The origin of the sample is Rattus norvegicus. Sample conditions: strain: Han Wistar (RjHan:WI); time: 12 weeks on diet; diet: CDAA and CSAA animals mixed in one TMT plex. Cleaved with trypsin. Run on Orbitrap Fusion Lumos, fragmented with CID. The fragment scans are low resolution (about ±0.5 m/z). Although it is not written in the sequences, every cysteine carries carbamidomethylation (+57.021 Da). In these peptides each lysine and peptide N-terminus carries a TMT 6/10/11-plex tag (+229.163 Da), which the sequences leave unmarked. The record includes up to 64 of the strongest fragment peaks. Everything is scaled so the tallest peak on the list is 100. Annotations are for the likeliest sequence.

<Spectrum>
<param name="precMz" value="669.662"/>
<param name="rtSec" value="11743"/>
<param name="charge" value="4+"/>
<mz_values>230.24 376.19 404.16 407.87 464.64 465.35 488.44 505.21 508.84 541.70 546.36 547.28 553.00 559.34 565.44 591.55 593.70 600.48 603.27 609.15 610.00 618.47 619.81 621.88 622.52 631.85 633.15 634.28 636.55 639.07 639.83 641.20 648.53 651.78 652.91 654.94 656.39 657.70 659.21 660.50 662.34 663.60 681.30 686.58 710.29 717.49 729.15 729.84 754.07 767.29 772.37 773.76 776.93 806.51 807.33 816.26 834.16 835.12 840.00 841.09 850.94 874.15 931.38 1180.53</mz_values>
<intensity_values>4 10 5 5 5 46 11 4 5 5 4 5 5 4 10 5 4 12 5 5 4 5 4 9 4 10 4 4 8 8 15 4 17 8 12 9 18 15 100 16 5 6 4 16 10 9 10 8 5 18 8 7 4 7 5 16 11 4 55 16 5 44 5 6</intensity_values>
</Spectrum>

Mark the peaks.
376.19 (y1+ +K), 505.21 (y2+ +E), 618.47 (y3+ +I), 553.00 (y5++ +EK), 652.91 (y7++ +SL), 717.49 (y8++ +E), 874.15 (y11++ +SLL), 407.87 (b3++ +QKV), 465.35 (b4++ +D), 508.84 (b5++ +S), 565.44 (b6++ +L), 621.88 (b7++ +L), 686.58 (b8++ +E), 729.84 (b9++ +S), 850.94 (b11++ +LE), 600.48 (y3-H2O+), 488.44 (y4++ or y2-NH3+)

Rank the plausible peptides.
QKVDSLLESLEKIEK (0.99)

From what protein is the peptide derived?
Heterogeneous nuclear ribonucleoprotein C (Hnrnpc, G3V9R8), residues 191 to 205.